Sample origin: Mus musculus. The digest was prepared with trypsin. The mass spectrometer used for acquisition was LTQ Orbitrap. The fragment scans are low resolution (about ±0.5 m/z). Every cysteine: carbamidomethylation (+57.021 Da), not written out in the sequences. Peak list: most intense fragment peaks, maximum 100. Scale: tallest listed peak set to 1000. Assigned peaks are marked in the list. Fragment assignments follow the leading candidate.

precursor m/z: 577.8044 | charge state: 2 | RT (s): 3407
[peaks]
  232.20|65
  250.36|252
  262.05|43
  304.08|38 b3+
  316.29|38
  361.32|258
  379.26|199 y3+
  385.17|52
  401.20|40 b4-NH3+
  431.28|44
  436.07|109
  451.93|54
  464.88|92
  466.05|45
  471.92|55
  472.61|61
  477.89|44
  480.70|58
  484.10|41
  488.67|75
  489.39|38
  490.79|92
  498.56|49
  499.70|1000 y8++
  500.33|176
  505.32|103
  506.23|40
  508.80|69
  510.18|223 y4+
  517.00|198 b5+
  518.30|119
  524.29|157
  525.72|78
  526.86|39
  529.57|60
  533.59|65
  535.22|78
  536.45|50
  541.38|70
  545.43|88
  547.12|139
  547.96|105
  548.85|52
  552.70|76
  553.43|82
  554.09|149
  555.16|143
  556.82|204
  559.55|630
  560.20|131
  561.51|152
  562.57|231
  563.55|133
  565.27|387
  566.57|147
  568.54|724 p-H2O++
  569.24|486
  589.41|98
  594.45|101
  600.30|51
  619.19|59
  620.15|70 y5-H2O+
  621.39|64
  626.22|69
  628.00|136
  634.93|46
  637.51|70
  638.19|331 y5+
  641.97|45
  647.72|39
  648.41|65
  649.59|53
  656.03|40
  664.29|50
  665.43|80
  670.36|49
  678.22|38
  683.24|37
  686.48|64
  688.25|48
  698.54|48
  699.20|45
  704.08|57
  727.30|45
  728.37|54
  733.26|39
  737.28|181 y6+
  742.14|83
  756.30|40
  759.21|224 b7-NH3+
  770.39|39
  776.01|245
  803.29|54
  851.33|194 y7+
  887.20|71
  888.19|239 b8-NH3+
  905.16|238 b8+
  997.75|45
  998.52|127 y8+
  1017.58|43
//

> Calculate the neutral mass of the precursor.
Result 1153.594 Da; calc: (m/z − 1.00728) × 2.

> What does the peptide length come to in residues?
10 residues long.

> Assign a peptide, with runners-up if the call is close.
GVFNVQMEPK(+6.02) (0.99)